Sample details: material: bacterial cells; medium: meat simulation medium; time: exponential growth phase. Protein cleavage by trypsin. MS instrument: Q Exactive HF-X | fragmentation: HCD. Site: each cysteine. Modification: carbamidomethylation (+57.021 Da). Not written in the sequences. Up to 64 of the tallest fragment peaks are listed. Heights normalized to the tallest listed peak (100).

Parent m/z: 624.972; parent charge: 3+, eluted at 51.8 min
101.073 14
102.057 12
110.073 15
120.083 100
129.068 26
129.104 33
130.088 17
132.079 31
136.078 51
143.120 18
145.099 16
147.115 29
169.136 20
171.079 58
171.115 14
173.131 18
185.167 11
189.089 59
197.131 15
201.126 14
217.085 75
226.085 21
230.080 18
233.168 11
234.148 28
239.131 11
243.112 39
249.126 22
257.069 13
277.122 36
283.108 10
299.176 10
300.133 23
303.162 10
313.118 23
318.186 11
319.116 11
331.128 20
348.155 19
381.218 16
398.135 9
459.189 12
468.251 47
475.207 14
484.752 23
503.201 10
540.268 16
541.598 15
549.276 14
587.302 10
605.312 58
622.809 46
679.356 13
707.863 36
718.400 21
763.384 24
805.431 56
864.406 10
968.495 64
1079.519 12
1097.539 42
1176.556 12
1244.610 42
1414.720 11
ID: TDNQGLFEYSLHSFSK, probability 0.99
Modifications: none; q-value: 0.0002; Measured neutral mass: 1871.894 Da
Identified fragments: {"imm F": 120.083, "b2": 217.085, "y8": 968.495, "a2": 189.089, "y5": 605.312, "y7": 805.431, "imm Y": 136.078, "y4": 468.251, "y10++": 622.809, "y9": 1097.539, "y10": 1244.610, "int(NQ)": 243.112, "int(FE)": 277.122, "y12++": 707.863, "y1-H2O": 129.104, "y1": 147.115, "y2": 234.148, "y13-NH3++": 763.384, "y8++": 484.752, "b3-H2O": 313.118, "int(NQG)": 300.133, "int(FE-CO)": 249.126, "y6": 718.400, "b3": 331.128, "int(SL-CO)": 173.131, "int(GL-CO)": 143.120, "int(DN)": 230.080, "y1-NH3": 130.088, "y3": 381.218, "y9-H2O++": 540.268, "imm H": 110.073, "imm Q": 101.073, "y9++": 549.276, "int(SL)": 201.126, "int(GL)": 171.115, "y11++": 679.356, "b4": 459.189, "imm E": 102.057, "y12": 1414.720, "int(GLF)": 318.186, "int(QGL)": 299.176, "y5++": 303.162, "y5-H2O": 587.302}